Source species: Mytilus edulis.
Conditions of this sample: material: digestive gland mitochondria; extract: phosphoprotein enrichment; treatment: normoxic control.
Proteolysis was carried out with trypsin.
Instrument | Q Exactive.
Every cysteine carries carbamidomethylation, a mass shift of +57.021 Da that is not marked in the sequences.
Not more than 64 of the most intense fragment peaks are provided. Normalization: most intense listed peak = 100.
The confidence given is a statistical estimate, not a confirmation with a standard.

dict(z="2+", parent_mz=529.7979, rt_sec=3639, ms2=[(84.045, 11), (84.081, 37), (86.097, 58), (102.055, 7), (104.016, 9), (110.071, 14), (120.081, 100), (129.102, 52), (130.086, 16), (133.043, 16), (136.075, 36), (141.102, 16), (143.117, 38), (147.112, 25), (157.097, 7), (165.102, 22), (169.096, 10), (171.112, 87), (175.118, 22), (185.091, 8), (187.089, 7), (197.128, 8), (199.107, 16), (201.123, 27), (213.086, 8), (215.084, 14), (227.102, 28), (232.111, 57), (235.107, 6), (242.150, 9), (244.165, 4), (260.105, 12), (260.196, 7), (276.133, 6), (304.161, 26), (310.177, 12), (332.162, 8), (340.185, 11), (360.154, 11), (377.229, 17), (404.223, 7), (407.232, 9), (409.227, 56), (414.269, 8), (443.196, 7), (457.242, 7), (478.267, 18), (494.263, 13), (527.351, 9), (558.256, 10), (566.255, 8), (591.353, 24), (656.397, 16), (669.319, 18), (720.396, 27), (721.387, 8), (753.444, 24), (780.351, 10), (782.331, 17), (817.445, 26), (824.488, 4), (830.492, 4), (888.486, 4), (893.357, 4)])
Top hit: VAAPEIAM[+15.9949]IK
Est. probability: 0.99
Elemental formula: C47H83N11O14S
Calculated mass: 1057.5842 Da
Mass error: -2.8 ppm
Residues the ladder does not order: V1-A2
Annotation: 84.045 is immonium E-18; 84.081 is immonium K-17; 86.097 is immonium L/I; 102.055 is immonium E; 129.102 is y_1-18; 130.086 is y_1-17; 143.117 is a_2; 147.112 is y_1; 171.112 is b_2; 242.150 is b_3; 260.196 is y_2; 332.162 is internal-IAM[+15.9949]; 340.185 is internal-PEI; 377.229 is y_7-64(2+); 407.232 is y_3; 409.227 is y_7(2+); 414.269 is y_4-64; 478.267 is y_4; 527.351 is y_5-64; 558.256 is internal-PEIAM[+15.9949]; 591.353 is y_5; 656.397 is y_6-64; 720.396 is y_6; 753.444 is y_7-64; 817.445 is y_7; 824.488 is y_8-64; 888.486 is y_8